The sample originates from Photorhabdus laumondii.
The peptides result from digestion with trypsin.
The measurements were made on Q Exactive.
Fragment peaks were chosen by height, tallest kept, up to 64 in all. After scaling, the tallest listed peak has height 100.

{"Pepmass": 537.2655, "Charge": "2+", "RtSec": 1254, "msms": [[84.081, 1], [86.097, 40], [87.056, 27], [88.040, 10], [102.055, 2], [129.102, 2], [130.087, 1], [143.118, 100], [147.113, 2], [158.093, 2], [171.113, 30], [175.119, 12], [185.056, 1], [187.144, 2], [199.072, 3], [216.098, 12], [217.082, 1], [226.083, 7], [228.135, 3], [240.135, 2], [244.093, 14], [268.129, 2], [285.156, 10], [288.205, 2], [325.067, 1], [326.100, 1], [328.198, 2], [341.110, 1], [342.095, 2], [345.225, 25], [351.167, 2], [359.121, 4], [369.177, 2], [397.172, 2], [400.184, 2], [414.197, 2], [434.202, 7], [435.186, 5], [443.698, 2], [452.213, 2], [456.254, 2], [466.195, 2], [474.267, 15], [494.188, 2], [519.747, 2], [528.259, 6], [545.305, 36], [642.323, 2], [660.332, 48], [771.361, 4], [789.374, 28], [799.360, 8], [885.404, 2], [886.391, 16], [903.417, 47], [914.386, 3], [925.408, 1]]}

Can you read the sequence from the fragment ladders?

The precursor sits at m/z 537.2655 with charge 2+, so the neutral mass is 1072.516 Da.

From a start of water plus a proton (19.018), the y ions read from the C-terminal end:
y1 175.119: +156.101 = R
y2 288.205: +113.086 = L/I
y3 345.225: +57.020 = G
y4 474.267: +129.042 = E
y5 545.305: +71.038 = A
y6 660.332: +115.027 = D
y7 789.374: +129.042 = E
y8 903.417: +114.043 = N
What is left from the last y ion to MH+: 170.11 = a gap that could be A + V, or G + L/I

b series, N-terminal end first, starting from the mass of a proton (1.007):
b2 171.113: +170.106 = a gap that could be A + V, or G + L/I
b3 285.156: +114.043 = N
b4 414.197: +129.041 = E

Partial sequence: (170.106 Da)NEDAEGLR. Mass does not tell L from I, so L stands for either.

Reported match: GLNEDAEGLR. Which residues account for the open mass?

GL accounts for the 170.106 gap (calc. 170.106).
Its calculated mass is 1072.515 Da, and the precursor gives 1072.516.

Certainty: firm, 99%
Explained peaks: 175.119 -> y1+, 288.205 -> y2+, 345.225 -> y3+, 474.267 -> y4+, 545.305 -> y5+, 660.332 -> y6+, 789.374 -> y7+, 903.417 -> y8+, 452.213 -> y8++, 171.113 -> b2+, 285.156 -> b3+, 414.197 -> b4+, 158.093 -> y1-NH3+, 328.198 -> y3-NH3+, 456.254 -> y4-H2O+, 642.323 -> y6-H2O+, 771.361 -> y7-H2O+, 885.404 -> y8-H2O+, 886.391 -> y8-NH3+, 443.698 -> y8-NH3++, 268.129 -> b3-NH3+, 397.172 -> b4-NH3+, 143.118 -> a2+, 528.259 -> prec-H2O++, 216.098 -> int(NE-CO), 226.083 -> int(NE-H2O), 228.135 -> int(LN), 244.093 -> int(NE), 341.110 -> int(NED-H2O), 359.121 -> int(NED), 86.097 -> immonium L/I, 87.056 -> immonium N, 88.040 -> immonium D, 102.055 -> immonium E